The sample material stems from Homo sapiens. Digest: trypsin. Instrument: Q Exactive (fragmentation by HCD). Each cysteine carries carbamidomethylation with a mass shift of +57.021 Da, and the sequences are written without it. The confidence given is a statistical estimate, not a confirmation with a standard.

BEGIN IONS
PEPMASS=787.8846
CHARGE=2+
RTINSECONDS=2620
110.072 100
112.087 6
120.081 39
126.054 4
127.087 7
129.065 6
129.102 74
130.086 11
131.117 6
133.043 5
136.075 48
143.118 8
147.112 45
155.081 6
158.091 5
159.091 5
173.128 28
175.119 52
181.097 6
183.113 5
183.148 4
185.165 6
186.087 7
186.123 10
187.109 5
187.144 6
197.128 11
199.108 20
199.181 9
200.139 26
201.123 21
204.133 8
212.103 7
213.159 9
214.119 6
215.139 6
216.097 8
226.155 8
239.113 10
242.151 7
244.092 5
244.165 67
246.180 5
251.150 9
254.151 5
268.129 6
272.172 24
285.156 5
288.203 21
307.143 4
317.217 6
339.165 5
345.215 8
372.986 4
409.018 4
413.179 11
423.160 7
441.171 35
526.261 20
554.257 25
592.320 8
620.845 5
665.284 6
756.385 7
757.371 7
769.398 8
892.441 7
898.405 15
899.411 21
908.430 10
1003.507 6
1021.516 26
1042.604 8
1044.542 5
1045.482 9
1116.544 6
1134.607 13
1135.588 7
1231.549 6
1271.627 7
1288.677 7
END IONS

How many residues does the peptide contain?
14 residues in total.

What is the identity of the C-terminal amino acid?
Lysine [K].

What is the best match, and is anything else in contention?
DSTHLICAFANTPK 0.99

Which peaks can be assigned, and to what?
110.072: imm. H, 120.081: imm. F, 129.102: y1-H2O, 130.086: y1-NH3, 133.043: imm. C(cam), 147.112: y1, 226.155: y2-H2O, 244.165: y2, 345.215: y3, 413.179: a4, 423.160: b4-H2O, 441.171: b4, 526.261: a5, 554.257: b5, 898.405: b8, 908.430: y8, 1003.507: y9-H2O, 1021.516: y9, 1045.482: b9, 1134.607: y10